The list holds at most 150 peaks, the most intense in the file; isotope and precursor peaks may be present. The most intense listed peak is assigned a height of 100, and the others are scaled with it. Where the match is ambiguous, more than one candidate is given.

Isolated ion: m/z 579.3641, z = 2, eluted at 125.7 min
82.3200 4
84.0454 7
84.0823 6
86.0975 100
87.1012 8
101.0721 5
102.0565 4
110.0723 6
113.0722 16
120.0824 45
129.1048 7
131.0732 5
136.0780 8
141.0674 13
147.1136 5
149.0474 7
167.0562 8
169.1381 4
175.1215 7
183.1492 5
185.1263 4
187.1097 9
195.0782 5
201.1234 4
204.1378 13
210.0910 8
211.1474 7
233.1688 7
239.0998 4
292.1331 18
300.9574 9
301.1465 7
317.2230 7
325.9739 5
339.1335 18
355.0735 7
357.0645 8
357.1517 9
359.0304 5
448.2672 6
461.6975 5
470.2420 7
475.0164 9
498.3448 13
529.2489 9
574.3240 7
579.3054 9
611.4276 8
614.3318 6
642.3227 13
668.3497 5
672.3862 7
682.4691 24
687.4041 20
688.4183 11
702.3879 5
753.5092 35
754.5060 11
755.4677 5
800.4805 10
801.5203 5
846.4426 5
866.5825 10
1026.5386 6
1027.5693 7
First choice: SGFLAALPLIR
Probability correct: 0.99
Elemental formula: C55H92N14O13; Monoisotopic mass: 1156.6968 Da; Precursor error: +14.5 ppm; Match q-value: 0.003; Protein: Protein PML (PML, P29590); Species: Homo sapiens; Termini: one end was not made by the enzyme; Residues whose order the peaks leave open: S1-F3, P8-I10
Annotated peaks: 86.10 imm(L/I), 120.08 imm(F), 753.51 y7, 682.47 y6, 292.13 b3, 498.34 y4, 754.51 y7 13C, 866.58 y8, 87.10 imm(L/I) 13C, 611.43 y5, 175.12 y1

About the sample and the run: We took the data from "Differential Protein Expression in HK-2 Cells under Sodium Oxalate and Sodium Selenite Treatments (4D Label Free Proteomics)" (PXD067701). Species of origin: Homo sapiens. Sample details: strain: HK-2; material: cells; treatment: sodium oxalate. The digesting enzyme was trypsin. Acquisition: HCD on Q Exactive.